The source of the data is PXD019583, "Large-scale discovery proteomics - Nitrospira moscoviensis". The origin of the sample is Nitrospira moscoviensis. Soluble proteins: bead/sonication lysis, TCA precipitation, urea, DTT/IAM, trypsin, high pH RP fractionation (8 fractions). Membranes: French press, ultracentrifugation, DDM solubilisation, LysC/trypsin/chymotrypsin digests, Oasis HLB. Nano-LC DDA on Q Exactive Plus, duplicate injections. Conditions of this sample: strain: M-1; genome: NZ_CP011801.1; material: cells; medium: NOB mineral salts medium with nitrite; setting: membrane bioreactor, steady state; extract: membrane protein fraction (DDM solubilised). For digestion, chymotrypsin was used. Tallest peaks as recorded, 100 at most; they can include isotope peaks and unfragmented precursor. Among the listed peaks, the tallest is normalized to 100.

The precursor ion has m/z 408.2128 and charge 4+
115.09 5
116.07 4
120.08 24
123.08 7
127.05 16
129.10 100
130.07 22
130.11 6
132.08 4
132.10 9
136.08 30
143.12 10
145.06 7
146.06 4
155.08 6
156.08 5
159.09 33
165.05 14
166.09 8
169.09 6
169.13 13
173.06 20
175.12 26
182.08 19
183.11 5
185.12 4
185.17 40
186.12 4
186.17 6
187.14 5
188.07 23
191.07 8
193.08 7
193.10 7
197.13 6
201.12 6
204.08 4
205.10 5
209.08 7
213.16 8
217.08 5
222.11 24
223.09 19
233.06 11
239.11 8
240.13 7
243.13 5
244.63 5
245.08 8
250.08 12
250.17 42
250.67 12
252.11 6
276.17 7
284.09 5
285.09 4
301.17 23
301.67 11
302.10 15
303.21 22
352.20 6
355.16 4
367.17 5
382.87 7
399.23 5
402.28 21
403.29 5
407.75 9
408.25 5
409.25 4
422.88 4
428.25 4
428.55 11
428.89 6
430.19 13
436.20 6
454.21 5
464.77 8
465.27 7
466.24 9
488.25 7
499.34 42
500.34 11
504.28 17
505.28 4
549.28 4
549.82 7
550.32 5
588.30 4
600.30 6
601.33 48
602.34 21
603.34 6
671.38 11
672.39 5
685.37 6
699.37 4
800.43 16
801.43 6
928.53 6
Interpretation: MGDEVGIKEGDPVKR
P(correct): 0.99
Next best: none
Modifications: none | Precursor mass error: +1.8 ppm | Intensity explained: 21% | Backbone bonds with an ion: 8 of 14 | Order not shown by the fragments: M1-V5, G6-I7, G10-D11
Annotated peaks:
  175.12 y1
  250.17 y4(2+)
  250.67 y4(2+) 13C
  303.21 y2
  402.28 y3
  403.29 y3 13C
  464.77 y8(2+)
  465.27 y8(2+) 13C
  499.34 y4
  500.34 y4 13C
  549.82 y10(2+)
  550.32 y10(2+) 13C
  671.38 y6
  800.43 y7
  801.43 y7 13C
  928.53 y8